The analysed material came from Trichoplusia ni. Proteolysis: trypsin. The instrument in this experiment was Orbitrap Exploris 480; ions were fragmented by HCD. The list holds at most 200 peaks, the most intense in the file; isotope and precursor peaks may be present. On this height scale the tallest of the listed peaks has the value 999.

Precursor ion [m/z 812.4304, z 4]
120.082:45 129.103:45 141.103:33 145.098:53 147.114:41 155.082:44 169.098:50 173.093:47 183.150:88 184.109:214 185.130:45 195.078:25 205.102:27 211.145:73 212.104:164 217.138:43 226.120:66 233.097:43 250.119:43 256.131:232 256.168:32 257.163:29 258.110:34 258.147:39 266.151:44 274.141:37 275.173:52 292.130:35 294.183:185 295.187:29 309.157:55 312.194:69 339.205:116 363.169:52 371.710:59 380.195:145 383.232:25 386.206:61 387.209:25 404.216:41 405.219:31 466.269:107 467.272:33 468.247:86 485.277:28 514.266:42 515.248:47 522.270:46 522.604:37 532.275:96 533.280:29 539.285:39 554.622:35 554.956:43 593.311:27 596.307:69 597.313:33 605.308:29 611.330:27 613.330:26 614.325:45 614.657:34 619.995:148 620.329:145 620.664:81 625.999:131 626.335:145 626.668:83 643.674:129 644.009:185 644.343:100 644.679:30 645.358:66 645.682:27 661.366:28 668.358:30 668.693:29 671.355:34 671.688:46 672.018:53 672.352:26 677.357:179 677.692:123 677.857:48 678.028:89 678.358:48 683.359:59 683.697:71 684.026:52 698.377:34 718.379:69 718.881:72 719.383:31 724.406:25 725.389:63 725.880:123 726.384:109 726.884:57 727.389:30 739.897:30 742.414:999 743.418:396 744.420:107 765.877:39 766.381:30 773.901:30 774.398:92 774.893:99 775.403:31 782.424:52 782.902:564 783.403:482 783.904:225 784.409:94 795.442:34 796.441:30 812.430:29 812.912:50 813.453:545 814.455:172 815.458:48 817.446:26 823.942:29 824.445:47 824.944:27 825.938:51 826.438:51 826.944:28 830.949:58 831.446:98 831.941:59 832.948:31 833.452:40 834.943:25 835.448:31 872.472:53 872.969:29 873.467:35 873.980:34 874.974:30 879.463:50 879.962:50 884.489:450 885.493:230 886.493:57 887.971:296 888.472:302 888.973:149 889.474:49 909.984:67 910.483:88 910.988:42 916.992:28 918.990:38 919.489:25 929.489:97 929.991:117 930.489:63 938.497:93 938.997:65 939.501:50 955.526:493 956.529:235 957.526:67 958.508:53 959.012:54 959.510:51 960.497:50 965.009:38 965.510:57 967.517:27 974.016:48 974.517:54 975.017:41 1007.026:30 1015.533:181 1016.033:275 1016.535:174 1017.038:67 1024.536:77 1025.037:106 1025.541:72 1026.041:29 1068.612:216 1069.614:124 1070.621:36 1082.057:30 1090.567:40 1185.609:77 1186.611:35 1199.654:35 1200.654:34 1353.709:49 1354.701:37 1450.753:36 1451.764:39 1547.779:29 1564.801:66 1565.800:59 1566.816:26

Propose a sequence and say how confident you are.
NPPAPQPAVHIQGQEPLTATMLAAAPLQEQK
How sure: high

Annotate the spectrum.
129.103 → y1-H2O
141.103 → internal PA-CO
145.098 → internal TA-CO
147.114 → y1
155.082 → internal TA-H2O
169.098 → internal PA
173.093 → internal TA
183.150 → internal PL-CO
184.109 → a2
185.130 → internal LA
195.078 → b2-NH3
205.102 → internal TM-CO
211.145 → internal PL
212.104 → b2
226.120 → internal PQ
233.097 → internal TM
256.131 → internal TAT-H2O
256.168 → internal LAA
257.163 → y2-H2O
258.110 → internal QE
258.147 → y2-NH3
266.151 → internal PPA
274.141 → internal TAT
275.173 → y2
292.130 → b3-NH3
294.183 → internal PLT-H2O
295.187 → internal PLT-H2O+i
309.157 → b3
312.194 → internal PLT
339.205 → internal PLQ
363.169 → b4-NH3
371.710 → y6^2
380.195 → b4
383.232 → internal PLTA
386.206 → y3-H2O
387.209 → internal MLAA
404.216 → y3
468.247 → internal QEPL
514.266 → y4-H2O
515.248 → y4-NH3
532.275 → y4
533.280 → y4+i
596.307 → internal PLQEQ
597.313 → internal PLQEQ+i
605.308 → b6
645.358 → y5
718.379 → b14^2
718.881 → b14^2+i
719.383 → b14^2+2i
724.406 → y6-H2O
725.389 → y6-NH3
742.414 → y6
743.418 → y6+i
744.420 → y6+2i
773.901 → b15-H2O^2
782.902 → b15^2
783.403 → b15^2+i
783.904 → b15^2+2i
784.409 → b15^2+3i
795.442 → y7-H2O
796.441 → y7-H2O+i
812.430 → precursor^4
833.452 → y16-NH3^2
872.472 → b9
873.467 → b9+i
879.463 → b17-NH3^2
879.962 → b17-NH3^2+i
884.489 → y8
885.493 → y8+i
886.493 → y8+2i
887.971 → b17^2
888.472 → b17^2+i
888.973 → b17^2+2i
889.474 → b17^2+3i
929.489 → b18-H2O^2
929.991 → b18-H2O^2+i
930.489 → b18-H2O^2+2i
938.497 → b18^2
938.997 → b18^2+i
939.501 → b18^2+2i
955.526 → y9
956.529 → y9+i
957.526 → y9+2i
965.009 → b19-H2O^2
965.510 → b19-H2O^2+i
974.016 → b19^2
974.517 → b19^2+i
975.017 → b19^2+2i
1015.533 → b20-H2O^2
1016.033 → b20-NH3^2
1016.535 → b20-NH3^2+i
1017.038 → b20-NH3^2+2i
1024.536 → b20^2
1025.037 → b20^2+i
1025.541 → b20^2+2i
1026.041 → b20^2+3i
1068.612 → y10
1069.614 → y10+i
1070.621 → y10+2i
1199.654 → y11
1200.654 → y11+i
1547.779 → b15-NH3
1564.801 → b15
1565.800 → b15+i
1566.816 → b15+2i

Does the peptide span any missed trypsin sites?
Zero.

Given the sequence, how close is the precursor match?
Using the theoretical m/z of 812.4289, one obtains an error of +1.8 ppm.

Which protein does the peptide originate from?
Polyadenylate-binding protein (LOC113496349, A0A7E5VT50), residues 513 to 543.